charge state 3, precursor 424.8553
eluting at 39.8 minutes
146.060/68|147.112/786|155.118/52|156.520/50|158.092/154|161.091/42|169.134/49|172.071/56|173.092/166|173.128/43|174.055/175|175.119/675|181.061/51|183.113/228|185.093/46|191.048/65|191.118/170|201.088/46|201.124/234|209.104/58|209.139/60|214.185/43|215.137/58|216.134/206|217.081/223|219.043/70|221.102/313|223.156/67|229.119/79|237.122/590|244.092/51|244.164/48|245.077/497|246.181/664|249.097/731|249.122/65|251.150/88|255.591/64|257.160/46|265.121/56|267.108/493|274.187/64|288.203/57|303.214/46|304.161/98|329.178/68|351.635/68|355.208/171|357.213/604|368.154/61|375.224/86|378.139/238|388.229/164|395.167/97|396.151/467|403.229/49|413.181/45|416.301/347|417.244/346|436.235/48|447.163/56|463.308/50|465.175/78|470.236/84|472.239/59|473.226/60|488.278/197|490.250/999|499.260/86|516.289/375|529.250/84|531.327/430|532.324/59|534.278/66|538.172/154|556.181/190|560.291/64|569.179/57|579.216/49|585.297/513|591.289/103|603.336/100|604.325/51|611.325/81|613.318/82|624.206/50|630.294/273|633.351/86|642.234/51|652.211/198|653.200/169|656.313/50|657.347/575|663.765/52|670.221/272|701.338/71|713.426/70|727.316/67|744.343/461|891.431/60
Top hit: EHEC(+57.02)NIDEVK, 0.99
Mods: carbamidomethylation on C4
Elemental formula: C51H81N15O21S
Cleavages seen: 8 of 9
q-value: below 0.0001
Species: Homo sapiens
Neutral mass: 1271.544 Da
Fragment annotation: y1 147.112 | y2 246.181 | b2-H2O 249.097 | b2 267.108 | y3-H2O 357.213 | a3 368.154 | y3 375.224 | b3-H2O 378.139 | b3 396.151 | y4-H2O 472.239 | y4-NH3 473.226 | y4 490.250 | b4-H2O 538.172 | b4 556.181 | y5 603.336 | b5-H2O 652.211 | b5-NH3 653.200 | b5 670.221

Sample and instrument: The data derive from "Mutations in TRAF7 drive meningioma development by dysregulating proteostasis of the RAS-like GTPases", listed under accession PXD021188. The biological material was derived from Homo sapiens. Sample conditions: material: primary meningeal cells; extract: tryptic digest, total proteome. Digestion of the proteins employed trypsin. Measurements were performed with Q Exactive HF as the instrument.